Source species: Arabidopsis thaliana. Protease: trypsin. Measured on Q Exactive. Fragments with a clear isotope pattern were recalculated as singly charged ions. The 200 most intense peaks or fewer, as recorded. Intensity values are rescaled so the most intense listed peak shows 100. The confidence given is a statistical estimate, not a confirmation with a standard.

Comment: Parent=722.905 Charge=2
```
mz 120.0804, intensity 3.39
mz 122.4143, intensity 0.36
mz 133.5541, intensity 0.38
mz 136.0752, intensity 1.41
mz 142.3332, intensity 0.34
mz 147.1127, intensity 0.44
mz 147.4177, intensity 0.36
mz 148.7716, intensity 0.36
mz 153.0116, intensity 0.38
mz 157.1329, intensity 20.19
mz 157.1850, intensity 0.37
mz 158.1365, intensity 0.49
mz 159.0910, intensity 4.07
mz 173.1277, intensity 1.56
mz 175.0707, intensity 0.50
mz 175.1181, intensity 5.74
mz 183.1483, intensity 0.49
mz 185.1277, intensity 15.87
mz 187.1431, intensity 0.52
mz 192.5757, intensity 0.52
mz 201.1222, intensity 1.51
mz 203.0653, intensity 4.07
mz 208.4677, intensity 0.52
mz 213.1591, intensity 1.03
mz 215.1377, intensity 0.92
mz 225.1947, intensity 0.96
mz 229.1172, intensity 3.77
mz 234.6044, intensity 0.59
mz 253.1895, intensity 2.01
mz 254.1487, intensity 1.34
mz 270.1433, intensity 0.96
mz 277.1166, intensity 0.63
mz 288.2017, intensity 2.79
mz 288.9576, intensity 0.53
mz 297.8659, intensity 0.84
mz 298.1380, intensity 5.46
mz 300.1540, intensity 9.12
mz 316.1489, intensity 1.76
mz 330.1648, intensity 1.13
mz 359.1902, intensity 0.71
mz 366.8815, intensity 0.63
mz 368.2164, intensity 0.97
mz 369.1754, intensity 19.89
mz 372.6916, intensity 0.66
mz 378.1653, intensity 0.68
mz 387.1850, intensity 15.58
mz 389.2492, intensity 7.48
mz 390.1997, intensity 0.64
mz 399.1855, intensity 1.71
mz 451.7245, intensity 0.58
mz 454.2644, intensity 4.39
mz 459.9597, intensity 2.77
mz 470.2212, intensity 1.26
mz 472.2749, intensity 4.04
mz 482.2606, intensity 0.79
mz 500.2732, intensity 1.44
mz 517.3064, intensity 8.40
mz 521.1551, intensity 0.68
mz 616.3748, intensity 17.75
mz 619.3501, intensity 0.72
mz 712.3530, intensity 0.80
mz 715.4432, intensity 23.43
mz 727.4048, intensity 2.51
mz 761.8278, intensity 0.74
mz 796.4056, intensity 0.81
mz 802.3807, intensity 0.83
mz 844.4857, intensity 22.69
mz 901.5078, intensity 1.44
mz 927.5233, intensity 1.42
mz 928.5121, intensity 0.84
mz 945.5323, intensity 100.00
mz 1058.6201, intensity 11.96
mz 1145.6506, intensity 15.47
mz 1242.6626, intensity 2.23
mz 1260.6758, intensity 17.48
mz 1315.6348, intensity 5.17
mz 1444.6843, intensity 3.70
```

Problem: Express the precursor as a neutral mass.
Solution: The calculation (m/z − 1.00728) × 2 returns 1443.795 Da.

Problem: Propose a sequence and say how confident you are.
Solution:
1) ALDSITEVVQTIR - very strong

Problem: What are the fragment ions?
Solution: y1 175.1181, y2 288.2017, y3 389.2492, y4 517.3064, y5 616.3748, y6 715.4432, y7 844.4857, y8 945.5323, y9 1058.6201, y10 1145.6506, y11 1260.6758, b2 185.1277, b3 300.1540, b4 387.1850, b5 500.2732, y8-H2O 927.5233, y11-H2O 1242.6626, b4-H2O 369.1754, b5-H2O 482.2606, b7-H2O 712.3530, a2 157.1329, a4 359.1902, a5 472.2749, SI-CO internal 173.1277, DS-CO internal 175.0707, IT-CO internal 187.1431, SI internal 201.1222, DS internal 203.0653, IT internal 215.1377, LD internal 229.1172, LDS-H2O internal 298.1380, LDS internal 316.1489, TEV internal 330.1648, a2 M+1 158.1365

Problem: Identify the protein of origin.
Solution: Phototropin-2 (PHOT2, P93025), residues 268 to 280 (not unique: other genes encoding it, 1).